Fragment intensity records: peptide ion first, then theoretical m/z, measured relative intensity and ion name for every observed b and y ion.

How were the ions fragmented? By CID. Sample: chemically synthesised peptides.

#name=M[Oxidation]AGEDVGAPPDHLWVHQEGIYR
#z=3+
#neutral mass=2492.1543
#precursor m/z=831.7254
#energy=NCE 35
# m/z  Intensität  Zuordnung
405.1439  3  b4+
451.7276  2  y7++
501.2618  1  y8++
508.2878  2  y4+
520.1708  5  b5+
594.3015  3  y9++
619.2392  6  b6+
637.3304  2  y5+
676.2607  2  b7+
719.3729  11  y11++
747.2978  14  b8+
765.3890  3  y6+
796.3641  2  b15++
864.8936  3  b16++
873.9391  100  y14++
902.4479  3  y7+
909.4577  11  y15++
928.9229  3  b17++
937.9684  71  y16++
987.5027  20  y17++
993.4442  2  b18++
1001.5163  2  y8+
1045.0161  22  y18++
1109.5375  5  y19++
1138.0482  15  y20++
1173.5668  2  y21++
1187.5956  2  y9+

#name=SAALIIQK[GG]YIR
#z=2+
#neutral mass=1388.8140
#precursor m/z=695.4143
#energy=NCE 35
# m/z  Intensität  Zuordnung
230.1135  13  b3+
288.2030  14  y2+
343.1976  27  b4+
411.2350  8  y5++
451.2664  30  y3+
456.2816  36  b5+
467.7771  5  y6++
524.3191  8  y7++
551.8164  8  b9++
569.3657  16  b6+
580.8611  15  y8++
616.3797  24  y9++
651.8983  2  y10++
821.4628  58  y5+
934.5469  100  y6+
939.5622  16  b8+
1047.6310  39  y7+
1102.6255  14  b9+
1160.7150  2  y8+
1215.7096  28  b10+

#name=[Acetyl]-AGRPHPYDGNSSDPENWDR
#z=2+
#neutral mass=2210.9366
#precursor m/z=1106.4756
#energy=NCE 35
# m/z  Intensität  Zuordnung
561.2892  2  b5+
590.2681  8  y4+
816.3635  100  y6+
936.4323  64  b8+
1019.4197  1  b18++
1276.5189  38  y11+
1396.5876  85  b13+
1622.6830  3  b15+
1651.6619  1  y14+
1885.7736  2  y16+

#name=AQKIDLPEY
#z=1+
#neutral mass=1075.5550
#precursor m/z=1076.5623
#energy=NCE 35
# m/z  Intensität  Zuordnung
408.1765  4  y3+
441.2820  16  b4+
521.2606  5  y4+
556.3090  16  b5+
669.3930  100  b6+
749.3716  1  y6+
766.4457  3  b7+
877.4666  13  y7+
895.4883  15  b8+

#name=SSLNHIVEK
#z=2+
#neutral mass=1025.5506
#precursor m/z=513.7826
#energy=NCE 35
# m/z  Intensität  Zuordnung
147.1128  5  y1+
175.0713  5  b2+
270.1323  19  b5++
276.1554  22  y2+
288.1554  2  b3+
313.1870  2  y5++
370.2085  11  y6++
375.2238  36  y3+
376.2085  6  b7++
402.1983  6  b4+
426.7505  100  y7++
470.2665  52  y8++
488.3079  30  y4+
539.2573  18  b5+
625.3668  51  y5+
652.3413  37  b6+
739.4097  66  y6+
751.4097  45  b7+
852.4938  24  y7+
880.4523  47  b8+
939.5258  1  y8+

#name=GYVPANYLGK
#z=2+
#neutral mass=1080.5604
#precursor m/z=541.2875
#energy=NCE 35
# m/z  Intensität  Zuordnung
221.0921  16  b2+
320.1605  32  b3+
381.7109  16  y7++
431.2451  14  y8++
762.4145  100  y7+
861.4828  5  y8+
878.4407  1  b8+

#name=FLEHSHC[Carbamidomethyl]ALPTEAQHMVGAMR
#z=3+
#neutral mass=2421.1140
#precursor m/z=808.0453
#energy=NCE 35
# m/z  Intensität  Zuordnung
377.1966  2  y3+
390.2024  1  b3+
401.1966  10  y7++
434.2180  13  y4+
456.1951  9  b7++
491.7136  13  b8++
500.7444  5  y9++
527.2612  9  b4+
533.2864  21  y5+
548.2557  19  b9++
565.2657  3  y10++
596.7820  4  b10++
614.2933  7  b5+
615.7896  3  y11++
647.3058  3  b11++
664.3269  100  y6+
711.8271  12  b12++
720.8580  27  y13++
747.3457  13  b13++
751.3522  8  b6+
756.3765  12  y14++
801.3858  31  y7+
811.3750  2  b14++
836.3918  11  y15++
879.9045  19  b15++
904.9213  27  y16++
911.3829  7  b7+
929.4444  16  y8+
945.4247  18  b16++
948.4373  22  y17++
982.4200  13  b8+
994.9589  21  b17++
1000.4815  18  y9+
1016.9667  11  y18++
1023.4697  3  b18++
1058.9882  5  b19++
1081.4880  6  y19++
1095.5040  57  b9+
1124.5084  7  b20++
1129.5242  6  y10+
1230.5718  3  y11+
1327.6245  24  y12+
1422.6471  4  b12+
1440.7086  2  y13+
1493.6842  3  b13+
1621.7428  6  b14+

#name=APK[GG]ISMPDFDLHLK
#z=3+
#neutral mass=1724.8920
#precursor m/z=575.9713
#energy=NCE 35
# m/z  Intensität  Zuordnung
260.1969  3  y2+
306.1792  1  b5++
371.6995  1  b6++
386.7213  17  y6++
397.2558  3  y3+
411.2350  6  b3+
420.2258  1  b7++
477.7393  1  b8++
492.7611  100  y8++
510.3398  7  y4+
524.3191  6  b4+
551.2735  2  b9++
558.2813  9  y9++
601.7974  2  y10++
608.7870  2  b10++
611.3511  9  b5+
625.3668  14  y5+
658.3394  4  y11++
733.8585  10  b12++
742.3916  89  b6+
772.4352  16  y6+
779.4083  11  y12++
790.4005  6  b13++
827.9347  4  y13++
887.4622  9  y7+
954.4713  6  b8+
984.5149  21  y8+

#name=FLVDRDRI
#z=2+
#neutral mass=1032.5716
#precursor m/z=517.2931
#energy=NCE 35
# m/z  Intensität  Zuordnung
261.1598  40  b2+
280.1692  100  y4++
288.2030  19  y2+
316.1818  2  b5++
337.6826  17  y5++
360.2282  8  b3+
373.6952  2  b6++
387.2169  37  y6++
403.2299  7  y3+
443.7589  21  y7++
451.7458  5  b7++
475.2551  15  b4+
559.3311  22  y4+
631.3562  2  b5+
674.3580  13  y5+
746.3832  20  b6+
773.4265  15  y6+
886.5105  1  y7+

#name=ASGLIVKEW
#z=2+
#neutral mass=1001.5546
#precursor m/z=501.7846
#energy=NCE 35
# m/z  Intensität  Zuordnung
159.0764  4  b2+
205.0972  10  y1+
216.0979  5  b3+
329.1819  36  b4+
334.1397  5  y2+
337.6972  2  y5++
399.7396  1  b8++
422.7500  5  y7++
442.2660  57  b5+
462.2347  34  y3+
466.2660  3  y8++
541.3344  21  b6+
561.3031  100  y4+
669.4294  7  b7+
674.3872  88  y5+
787.4713  4  y6+
798.4720  25  b8+
844.4927  18  y7+

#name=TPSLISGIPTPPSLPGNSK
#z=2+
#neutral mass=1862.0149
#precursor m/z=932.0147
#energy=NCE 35
# m/z  Intensität  Zuordnung
502.2620  11  y5+
512.3079  3  b5+
599.3399  1  b6+
615.3461  2  y6+
656.3614  4  b7+
769.4454  33  b8+
896.4836  24  y9+
967.5459  7  b10+
997.5313  1  y10+
1094.5841  100  y11+
1207.6681  4  y12+
1248.6835  1  b13+
1264.6896  8  y13+
1351.7216  11  y14+
1361.7675  12  b14+
1464.8057  3  y15+